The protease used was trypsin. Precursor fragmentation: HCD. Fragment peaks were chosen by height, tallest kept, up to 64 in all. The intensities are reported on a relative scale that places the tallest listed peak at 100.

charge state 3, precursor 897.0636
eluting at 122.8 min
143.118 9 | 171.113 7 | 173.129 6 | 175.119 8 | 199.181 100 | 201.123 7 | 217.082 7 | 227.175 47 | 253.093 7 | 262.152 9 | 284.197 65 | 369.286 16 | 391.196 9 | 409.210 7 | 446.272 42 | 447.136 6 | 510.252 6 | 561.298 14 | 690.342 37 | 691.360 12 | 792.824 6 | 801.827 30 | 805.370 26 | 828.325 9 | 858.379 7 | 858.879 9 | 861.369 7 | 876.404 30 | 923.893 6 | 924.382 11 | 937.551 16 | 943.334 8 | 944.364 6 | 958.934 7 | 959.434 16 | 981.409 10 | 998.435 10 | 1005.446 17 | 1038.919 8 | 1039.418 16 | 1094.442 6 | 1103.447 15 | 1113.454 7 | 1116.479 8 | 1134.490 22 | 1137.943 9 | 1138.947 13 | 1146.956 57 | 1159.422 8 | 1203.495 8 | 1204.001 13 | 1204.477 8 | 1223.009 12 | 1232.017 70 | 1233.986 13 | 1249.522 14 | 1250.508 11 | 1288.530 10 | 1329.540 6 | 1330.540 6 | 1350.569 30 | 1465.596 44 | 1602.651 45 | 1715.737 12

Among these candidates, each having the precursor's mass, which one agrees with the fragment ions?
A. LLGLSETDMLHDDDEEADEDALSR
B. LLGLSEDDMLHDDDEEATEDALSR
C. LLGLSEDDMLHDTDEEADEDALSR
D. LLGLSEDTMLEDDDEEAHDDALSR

C, peptide LLGLSEDDMLHDTDEEADEDALSR. Count of matched b and y ions: 18 for A, 21 for B, 25 for C and 13 for D.

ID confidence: 99%
Fragment matches: int(LG-CO) = 143.118, int(LG) = 171.113, int(LS-CO) = 173.129, y1 = 175.119, a2 = 199.181, int(LS) = 201.123, int(SE) = 217.082, b2 = 227.175, int(HD) = 253.093, y2 = 262.152, b3 = 284.197, y4 = 446.272, int(SEDD) = 447.136, y5 = 561.298, y6 = 690.342, y14-H2O^2 = 792.824, y14^2 = 801.827, y7 = 805.370, y15^2 = 858.379, y15^2 M+1 = 858.879, y8 = 876.404, y16^2 = 923.893, y17^2 = 981.409, y9 = 1005.446, y18^2 = 1038.919, y18^2 M+1 = 1039.418, y19-H2O^2 = 1094.442, y19^2 = 1103.447, b20-H2O^2 = 1113.454, y10-H2O = 1116.479, y10 = 1134.490, y20-H2O^2 = 1137.943, y20^2 = 1146.956, y21^2 = 1203.495, y21^2 M+1 = 1204.001, y22-H2O^2 = 1223.009, y22^2 = 1232.017, y11 = 1249.522, y12 = 1350.569, y13 = 1465.596, y14 = 1602.651, y15 = 1715.737